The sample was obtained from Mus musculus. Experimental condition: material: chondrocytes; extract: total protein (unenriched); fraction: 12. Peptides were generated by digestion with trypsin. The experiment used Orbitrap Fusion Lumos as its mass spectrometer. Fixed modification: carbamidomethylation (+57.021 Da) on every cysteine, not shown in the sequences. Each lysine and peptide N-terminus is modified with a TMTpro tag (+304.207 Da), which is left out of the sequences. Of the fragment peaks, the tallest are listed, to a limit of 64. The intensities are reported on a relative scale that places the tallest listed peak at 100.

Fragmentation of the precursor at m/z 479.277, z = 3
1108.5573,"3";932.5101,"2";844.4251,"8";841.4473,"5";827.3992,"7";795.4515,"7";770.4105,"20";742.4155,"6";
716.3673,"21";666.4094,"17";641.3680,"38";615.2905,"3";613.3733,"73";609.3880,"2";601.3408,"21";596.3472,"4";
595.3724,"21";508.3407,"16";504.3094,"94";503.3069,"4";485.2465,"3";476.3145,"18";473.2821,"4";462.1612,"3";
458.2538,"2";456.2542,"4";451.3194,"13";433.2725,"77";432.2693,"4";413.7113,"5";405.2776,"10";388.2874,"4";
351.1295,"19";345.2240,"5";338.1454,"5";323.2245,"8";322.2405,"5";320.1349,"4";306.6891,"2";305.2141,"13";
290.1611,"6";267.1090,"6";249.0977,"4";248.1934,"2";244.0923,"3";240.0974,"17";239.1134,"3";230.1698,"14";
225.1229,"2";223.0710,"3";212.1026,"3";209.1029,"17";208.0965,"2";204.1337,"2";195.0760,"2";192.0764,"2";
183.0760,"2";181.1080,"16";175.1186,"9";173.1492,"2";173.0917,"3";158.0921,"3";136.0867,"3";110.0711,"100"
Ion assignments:
451.3194 → y1
508.3407 → y2
595.3724 → y3
666.4094 → y4
795.4515 → y5
932.5101 → y6
433.2725 → b1
504.3094 → b2
641.3680 → b3
770.4105 → b4
841.4473 → b5
405.2776 → a1
476.3145 → a2
613.3733 → a3
742.4155 → a4
181.1080 → AH-CO internal
209.1029 → AH internal
239.1134 → HE-CO internal
249.0977 → HE-H2O internal
267.1090 → HE internal
320.1349 → AHE-H2O internal
338.1454 → AHE internal
110.0711 → H immonium
305.2141 → whole tag
Candidate: QAHEASGK (99%)
Calculated monoisotopic mass: 1434.8076 Da
Share of listed intensity explained: 73%
Bonds covered: 7 of 7
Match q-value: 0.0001
Protein: Argininosuccinate lyase (Asl, Q91YI0)
Measured neutral mass: 1434.809 Da
Residues whose order the peaks leave open: none